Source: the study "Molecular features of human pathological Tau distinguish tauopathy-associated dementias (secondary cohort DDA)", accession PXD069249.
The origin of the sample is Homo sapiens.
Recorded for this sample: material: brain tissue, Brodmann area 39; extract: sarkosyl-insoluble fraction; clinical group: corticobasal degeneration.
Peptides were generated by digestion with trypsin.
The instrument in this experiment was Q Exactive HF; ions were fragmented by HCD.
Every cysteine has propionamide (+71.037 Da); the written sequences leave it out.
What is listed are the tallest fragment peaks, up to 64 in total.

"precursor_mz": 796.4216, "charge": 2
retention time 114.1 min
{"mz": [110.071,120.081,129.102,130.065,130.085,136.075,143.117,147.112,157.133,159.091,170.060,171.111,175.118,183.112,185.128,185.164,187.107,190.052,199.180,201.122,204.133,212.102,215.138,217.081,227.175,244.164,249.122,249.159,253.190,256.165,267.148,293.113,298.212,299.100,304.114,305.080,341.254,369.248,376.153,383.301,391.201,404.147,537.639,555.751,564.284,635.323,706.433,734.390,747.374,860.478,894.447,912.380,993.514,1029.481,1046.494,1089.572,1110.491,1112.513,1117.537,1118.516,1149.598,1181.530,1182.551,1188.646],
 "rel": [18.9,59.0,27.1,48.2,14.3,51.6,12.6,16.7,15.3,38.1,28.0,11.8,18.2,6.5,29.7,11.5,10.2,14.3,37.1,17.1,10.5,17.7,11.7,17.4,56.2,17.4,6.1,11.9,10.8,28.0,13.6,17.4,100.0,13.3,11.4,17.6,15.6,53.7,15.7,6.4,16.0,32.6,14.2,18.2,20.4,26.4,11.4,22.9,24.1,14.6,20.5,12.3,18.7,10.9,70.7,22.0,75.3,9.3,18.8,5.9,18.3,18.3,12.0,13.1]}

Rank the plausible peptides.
{"ILALAPTFEMNPM(ox)K": "fairly high, 85%", "ILALAPTFEM(ox)NPMK": "very low, 5%"}

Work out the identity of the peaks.
y1 147.112
y3 391.201
y9 1110.491
y9^2 555.751
y10 1181.530
b2 227.175
b3 298.212
y1-H2O 129.102
y1-NH3 130.085
y9-CH4SO 1046.494
y10-CH4SO 1117.537
a2 199.180
int. ALA 256.165
int. LALA 369.248
F immonium 120.081

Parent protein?
Contactin-1 (CNTN1, Q12860), residues 408 to 421.